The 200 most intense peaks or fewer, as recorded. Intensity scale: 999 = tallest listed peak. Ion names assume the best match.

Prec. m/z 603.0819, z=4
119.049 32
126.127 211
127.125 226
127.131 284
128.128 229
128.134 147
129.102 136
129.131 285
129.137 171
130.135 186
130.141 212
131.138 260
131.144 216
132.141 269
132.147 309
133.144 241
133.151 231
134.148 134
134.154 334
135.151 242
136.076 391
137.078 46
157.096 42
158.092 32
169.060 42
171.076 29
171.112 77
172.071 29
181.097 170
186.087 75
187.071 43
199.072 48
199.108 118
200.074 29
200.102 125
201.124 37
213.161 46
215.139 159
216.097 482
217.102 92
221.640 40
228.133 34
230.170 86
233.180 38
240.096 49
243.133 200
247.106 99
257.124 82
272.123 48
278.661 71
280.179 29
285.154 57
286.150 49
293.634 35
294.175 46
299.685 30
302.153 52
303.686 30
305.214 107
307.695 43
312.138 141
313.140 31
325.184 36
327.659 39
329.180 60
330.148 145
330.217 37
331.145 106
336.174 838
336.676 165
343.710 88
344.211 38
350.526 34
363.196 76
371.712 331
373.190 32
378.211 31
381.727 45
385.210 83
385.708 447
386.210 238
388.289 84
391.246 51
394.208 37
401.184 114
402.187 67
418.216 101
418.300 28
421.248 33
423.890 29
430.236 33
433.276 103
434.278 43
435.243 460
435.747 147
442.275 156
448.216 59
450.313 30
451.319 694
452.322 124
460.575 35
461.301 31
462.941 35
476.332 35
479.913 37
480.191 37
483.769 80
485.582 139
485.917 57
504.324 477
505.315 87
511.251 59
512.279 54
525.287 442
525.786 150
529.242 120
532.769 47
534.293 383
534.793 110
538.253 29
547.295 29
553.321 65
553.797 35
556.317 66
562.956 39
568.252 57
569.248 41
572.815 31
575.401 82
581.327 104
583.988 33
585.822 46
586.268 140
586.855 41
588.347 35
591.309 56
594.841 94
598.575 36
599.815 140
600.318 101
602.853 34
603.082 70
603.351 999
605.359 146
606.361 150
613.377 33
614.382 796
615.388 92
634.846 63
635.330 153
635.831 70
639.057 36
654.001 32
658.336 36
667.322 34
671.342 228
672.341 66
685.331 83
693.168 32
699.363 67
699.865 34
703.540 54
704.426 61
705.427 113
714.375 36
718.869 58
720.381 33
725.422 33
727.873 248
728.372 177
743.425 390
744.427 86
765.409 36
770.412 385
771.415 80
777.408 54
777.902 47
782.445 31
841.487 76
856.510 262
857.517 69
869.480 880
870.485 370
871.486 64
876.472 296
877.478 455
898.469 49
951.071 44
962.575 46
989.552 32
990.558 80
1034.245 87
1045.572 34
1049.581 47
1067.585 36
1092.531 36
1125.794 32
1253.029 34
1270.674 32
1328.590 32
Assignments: y1 = 451.319; y2 = 614.382; y2^2 = 307.695; y3 = 743.425; y4 = 856.510; b1 = 442.275; b1^2 = 221.640; b2 = 556.317; b2^2 = 278.661; b3 = 671.342; b3^2 = 336.174; b4 = 770.412; b4^2 = 385.708; b5 = 869.480; b5^2 = 435.243; b6^2 = 483.769; b7 = 1067.585; b7^2 = 534.293; b8^2 = 599.815; b9^2 = 635.330; b10^2 = 699.363; b11^2 = 727.873; b12^2 = 777.408; b14^2 = 898.469; b3-NH3^2 = 327.659; b7-H2O^2 = 525.287; b11-H2O^2 = 718.869; a5 = 841.487; prec-H2O^4 = 598.575; prec^4 = 603.082; internal GV-CO = 129.102; internal GV = 157.096; internal QG-CO = 158.092; internal PT-CO = 171.112; internal PT-H2O = 181.097; internal QG = 186.087; internal PT = 199.108; internal AQ = 200.102; internal VL = 213.161; internal LE-CO = 215.139; internal LE = 243.133; internal AQG = 257.124; internal QGV = 285.154; internal PTM-H2O = 312.138; internal PTM = 330.148; internal MAQ = 331.145; internal PTMA = 401.184; internal PTMAQ = 529.242; internal PTMAQG = 586.268; Imm-Y = 136.076; tag ion = 305.214; reporter ion = 126.127; reporter ion = 127.125; reporter ion = 127.131; reporter ion = 128.128; reporter ion = 128.134; reporter ion = 129.131; reporter ion = 129.137; reporter ion = 130.135; reporter ion = 130.141; reporter ion = 131.138; reporter ion = 131.144; reporter ion = 132.141; reporter ion = 132.147; reporter ion = 133.144; reporter ion = 133.151; reporter ion = 134.148; reporter ion = 134.154; reporter ion = 135.151; Imm-Y isotope = 137.078; internal PTM-H2O isotope = 313.140; b3^2 isotope = 336.676; b4^2 isotope = 386.210; internal PTMA isotope = 402.187; b5^2 isotope = 435.747; y1 isotope = 452.322; b7-H2O^2 isotope = 525.786; b7^2 isotope = 534.793; b8^2 isotope = 600.318; y2 isotope = 615.388; b9^2 isotope = 635.831; b3 isotope = 672.341; b10^2 isotope = 699.865; b11^2 isotope = 728.372; y3 isotope = 744.427; b4 isotope = 771.415; y4 isotope = 857.517; b5 isotope = 870.485; b5 2nd isotope = 871.486
Best candidate: (+304.21)-HNDVVPTMAQGVLEYK(+304.21), probability 0.50; else (+304.21)-HNDVVPTMAQGVIEYK(+304.21), probability 0.50
Leucine and isoleucine cannot be told apart here.

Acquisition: organism=Homo sapiens. Experimental condition: run type: fraction series; material: spinal cord tissue; extract: high-pH reversed-phase peptide fraction; fraction: 87. The enzyme used for digestion was trypsin. Acquisition: HCD on Orbitrap Astral.